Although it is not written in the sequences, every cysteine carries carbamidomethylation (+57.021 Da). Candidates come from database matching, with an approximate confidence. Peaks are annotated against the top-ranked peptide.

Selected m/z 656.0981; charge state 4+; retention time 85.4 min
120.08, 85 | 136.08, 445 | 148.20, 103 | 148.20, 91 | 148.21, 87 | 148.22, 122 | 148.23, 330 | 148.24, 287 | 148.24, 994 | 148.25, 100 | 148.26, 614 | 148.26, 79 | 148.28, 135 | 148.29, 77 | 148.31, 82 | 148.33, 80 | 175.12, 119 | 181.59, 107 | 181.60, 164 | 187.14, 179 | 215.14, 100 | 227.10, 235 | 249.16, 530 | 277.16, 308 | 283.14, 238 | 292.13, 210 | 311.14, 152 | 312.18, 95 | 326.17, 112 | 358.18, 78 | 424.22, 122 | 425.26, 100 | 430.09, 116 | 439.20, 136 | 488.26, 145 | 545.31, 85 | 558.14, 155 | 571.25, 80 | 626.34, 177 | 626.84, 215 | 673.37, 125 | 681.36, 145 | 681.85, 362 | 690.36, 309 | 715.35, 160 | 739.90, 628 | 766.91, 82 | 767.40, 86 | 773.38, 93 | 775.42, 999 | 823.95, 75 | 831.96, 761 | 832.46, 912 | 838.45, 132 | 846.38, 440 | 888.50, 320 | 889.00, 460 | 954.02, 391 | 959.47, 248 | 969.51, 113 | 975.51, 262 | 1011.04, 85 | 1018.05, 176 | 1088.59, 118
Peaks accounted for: {"imm. F": 120.08, "imm. Y": 136.08, "y1": 175.12, "a2": 249.16, "b2": 277.16, "YF-CO internal": 283.14, "YQ internal": 292.13, "YF internal": 311.14, "y2": 312.18, "b3": 424.22, "y3": 425.26, "FYQ internal": 439.20, "y8^2": 488.26, "y10^2": 626.34, "y10^2+i": 626.84, "y11-H2O^2": 681.36, "y11-NH3^2": 681.85, "y11^2": 690.36, "b5": 715.35, "y12^2": 739.90, "y13-NH3^2": 766.91, "y13-NH3^2+i": 767.40, "y13^2": 775.42, "y14^2": 831.96, "y14^2+i": 832.46, "y7": 838.45, "b6": 846.38, "y15^2": 888.50, "y15^2+i": 889.00, "y16^2": 954.02, "b7": 959.47, "y8": 975.51, "y17^2": 1018.05, "y9": 1088.59}
Possible identities:
- LYFYQMLLAVQYLHENGIIHR [confident]
Precursor error: +0.3 ppm
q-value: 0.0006
Protein: Serine/threonine-protein kinase Chk2 (CHEK2, O96017)
Location: 326-346
Species: Homo sapiens
Precursor neutral mass: 2620.363 Da
Order taken from the database: L1-Y2, E15-I18

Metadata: Protease for the digest: trypsin. Data acquired on Orbitrap Eclipse.